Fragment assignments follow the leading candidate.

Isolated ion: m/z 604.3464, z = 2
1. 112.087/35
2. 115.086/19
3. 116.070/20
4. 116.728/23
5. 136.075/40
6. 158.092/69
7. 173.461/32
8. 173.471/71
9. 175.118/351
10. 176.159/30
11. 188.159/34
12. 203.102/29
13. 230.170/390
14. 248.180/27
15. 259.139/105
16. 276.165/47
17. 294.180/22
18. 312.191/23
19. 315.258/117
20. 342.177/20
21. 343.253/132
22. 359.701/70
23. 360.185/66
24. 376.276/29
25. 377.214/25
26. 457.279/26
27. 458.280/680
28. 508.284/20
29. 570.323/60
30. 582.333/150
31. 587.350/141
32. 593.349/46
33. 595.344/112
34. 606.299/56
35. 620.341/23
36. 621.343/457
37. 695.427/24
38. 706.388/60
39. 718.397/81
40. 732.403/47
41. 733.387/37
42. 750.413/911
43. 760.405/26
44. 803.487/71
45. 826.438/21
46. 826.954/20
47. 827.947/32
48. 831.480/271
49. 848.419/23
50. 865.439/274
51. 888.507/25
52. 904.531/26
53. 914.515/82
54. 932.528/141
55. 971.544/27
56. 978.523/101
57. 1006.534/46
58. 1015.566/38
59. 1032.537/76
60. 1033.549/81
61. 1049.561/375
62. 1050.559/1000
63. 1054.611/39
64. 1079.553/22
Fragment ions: 175.118 [y(1) +R], 276.165 [y(2) +T], 377.214 [y(3) +T], 587.350 [y(5) +PL], 294.180 [y(5)(2+)], 750.413 [y(6) +Y], 865.439 [y(7) +D], 343.253 [b(1) +[+229.1629]-I], 458.280 [b(2) +D], 621.343 [b(3) +Y], 718.397 [b(4) +P], 831.480 [b(5) +L], 932.528 [b(6) +T], 158.092 [y(1)-NH3], 259.139 [y(2)-NH3], 360.185 [y(3)-NH3], 570.323 [y(5)-NH3], 732.403 [y(6)-H2O], 733.387 [y(6)-NH3], 848.419 [y(7)-NH3], 914.515 [b(6)-H2O], 1015.566 [b(7)-H2O], 315.258 [a(1)], 593.349 [a(3)], 803.487 [a(5)], 904.531 [a(6)], 595.344 [parent-H2O(2+)], 203.102 [TT internal], 312.191 [PLT internal], 112.087 [imm(R-NH3)], 136.075 [imm(Y)], 230.170 [intact tag]
Leading candidate: [+229.1629]-IDYPLTTR (confident)
Chemical formula: C52[13C]4H91N12[15N]O16
Calculated mass: 1206.6811 Da
Error: -2.4 ppm
Bond coverage: 7 of 7
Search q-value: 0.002
Protein match: Uncharacterized protein (CTHT_0013550, G0S1G8)
Position in protein: 20-27
Species: Chaetomium thermophilum
Neutral mass: 1206.678 Da

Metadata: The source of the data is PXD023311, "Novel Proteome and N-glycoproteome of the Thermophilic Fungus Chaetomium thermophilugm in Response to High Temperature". Species sampled: Thermochaetoides thermophila. Recorded for this sample: strain: CGMCC 3.17990; material: mycelium; medium: CCM medium; time: 3 days growth; temperature: 30, 50 and 55 °C mixed in one TMT set; fraction: 10. The proteins underwent trypsin digestion. The measurements used Q Exactive Plus as the mass spectrometer and HCD for fragmentation.